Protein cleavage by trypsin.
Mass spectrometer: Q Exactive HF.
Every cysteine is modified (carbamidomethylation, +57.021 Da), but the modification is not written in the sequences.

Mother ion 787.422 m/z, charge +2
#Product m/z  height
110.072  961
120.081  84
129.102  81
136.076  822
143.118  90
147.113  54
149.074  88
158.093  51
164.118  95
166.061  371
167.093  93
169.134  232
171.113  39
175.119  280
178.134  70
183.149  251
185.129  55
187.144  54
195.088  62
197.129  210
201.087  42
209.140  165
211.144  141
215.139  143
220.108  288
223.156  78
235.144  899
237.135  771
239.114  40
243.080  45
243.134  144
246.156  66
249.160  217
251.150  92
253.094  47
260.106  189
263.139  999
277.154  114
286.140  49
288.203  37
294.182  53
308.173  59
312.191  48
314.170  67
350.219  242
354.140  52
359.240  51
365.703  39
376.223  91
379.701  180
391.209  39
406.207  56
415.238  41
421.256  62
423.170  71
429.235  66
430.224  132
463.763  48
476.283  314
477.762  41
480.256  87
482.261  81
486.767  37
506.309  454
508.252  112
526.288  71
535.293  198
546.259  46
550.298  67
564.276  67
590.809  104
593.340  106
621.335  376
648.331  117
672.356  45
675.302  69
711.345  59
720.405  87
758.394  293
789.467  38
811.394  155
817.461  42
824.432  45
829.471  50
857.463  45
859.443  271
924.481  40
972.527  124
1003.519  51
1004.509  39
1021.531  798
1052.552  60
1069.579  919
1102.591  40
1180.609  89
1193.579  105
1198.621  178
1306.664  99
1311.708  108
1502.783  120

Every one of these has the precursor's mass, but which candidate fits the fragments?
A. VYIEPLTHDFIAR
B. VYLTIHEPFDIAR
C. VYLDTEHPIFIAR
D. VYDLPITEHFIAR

Best fit: A
b and y ion matches: 17 for A, 8 for B, 8 for C and 6 for D.

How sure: confident
What each peak is: b2 (263.139), immonium H (110.072), y9 (1069.579), a2 (235.144), immonium Y (136.076), y4 (506.309), y5 (621.335), y6 (758.394), y1 (175.119), y7 (859.443), internal PL-CO (183.149), internal YI-CO (249.160), internal LT-H2O (197.129), y9 2+ (535.293), y6 2+ (379.701), y10 (1198.621), internal IE (243.134), internal LT (215.139), internal PL (211.144), y7 2+ (430.224), y8 (972.527), internal YI (277.154), y11 (1311.708), y10-H2O 2+ (590.809), b3 (376.223), y10-H2O (1180.609), immonium F (120.081), y9-H2O 2+ (526.288), internal PLTHD (564.276), y2 (246.156), y9-NH3 (1052.552), internal PLTHDF (711.345), internal IA (185.129), internal LT-CO (187.144), internal PLT-H2O (294.182), internal THD (354.140), y3 (359.240), y1-NH3 (158.093), internal PLT (312.191), internal HD (253.094), y8-H2O 2+ (477.762), internal TH (239.114), y8 2+ (486.767)
Probable co-eluting peptide: VHLAEIGHPVIGDPLYGDSTLR, charge 3, m/z 787.09; its peaks: b2 (237.135), y2 (288.203), b3 (350.219), b4 (421.256), y4 (476.283), b5 (550.298), y6 (648.331), b7 (720.405), y7 (811.394), b8 (857.463), y8 (924.481), y9 (1021.531), y11 (1193.579), y12 (1306.664), y14 (1502.783)